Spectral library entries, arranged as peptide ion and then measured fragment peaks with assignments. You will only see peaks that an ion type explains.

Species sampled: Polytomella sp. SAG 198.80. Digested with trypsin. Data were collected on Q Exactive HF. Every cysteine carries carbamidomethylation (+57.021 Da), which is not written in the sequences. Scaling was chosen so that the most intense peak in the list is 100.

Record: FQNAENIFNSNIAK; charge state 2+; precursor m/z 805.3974
793.416; I=100 <y7>
1334.659; I=99 <y12>
1020.536; I=68 <y9>
1149.586; I=51 <y10>
646.351; I=45 <y6>
906.493; I=35 <y8>
776.389; I=27 <y7-NH3>
532.306; I=23 <y5>
276.133; I=23 <b2>
120.081; I=23 <Imm-F>
390.174; I=16 <b3>
443.185; I=13 <internal-QNAE>
129.102; I=8 <y1-H2O>
461.212; I=8 <b4>
259.108; I=8 <b2-NH3>
147.112; I=7 <y1>
373.146; I=6 <b3-NH3>
218.150; I=5 <y2>
Confidence in the match: 99%